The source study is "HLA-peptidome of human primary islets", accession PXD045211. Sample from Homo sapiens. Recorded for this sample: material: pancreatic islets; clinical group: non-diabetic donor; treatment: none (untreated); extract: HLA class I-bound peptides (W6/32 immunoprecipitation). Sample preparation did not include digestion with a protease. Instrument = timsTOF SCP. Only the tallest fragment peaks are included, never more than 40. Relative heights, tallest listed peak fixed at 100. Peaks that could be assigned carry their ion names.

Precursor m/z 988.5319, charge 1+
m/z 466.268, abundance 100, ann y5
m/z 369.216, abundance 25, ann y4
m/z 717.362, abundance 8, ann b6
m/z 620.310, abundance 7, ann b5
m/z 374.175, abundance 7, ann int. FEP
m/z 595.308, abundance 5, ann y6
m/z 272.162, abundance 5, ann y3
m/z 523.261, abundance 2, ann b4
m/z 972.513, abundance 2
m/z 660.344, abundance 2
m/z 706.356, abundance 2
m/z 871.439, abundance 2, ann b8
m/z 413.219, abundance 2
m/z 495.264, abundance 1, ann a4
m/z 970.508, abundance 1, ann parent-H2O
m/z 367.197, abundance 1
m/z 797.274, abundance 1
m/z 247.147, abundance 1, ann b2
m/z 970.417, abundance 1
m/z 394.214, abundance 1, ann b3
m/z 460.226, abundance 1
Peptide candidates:
* FVFEPPPGV (99%)
Modified residues: none
Molecular formula: C50H69N9O12
Theoretical neutral mass: 987.5066 Da
Mass error: +18.3 ppm
Bond coverage: 6 of 8
From protein: Cytoplasmic dynein 1 heavy chain 1 (DYNC1H1, Q14204)
Measured neutral mass: 987.525 Da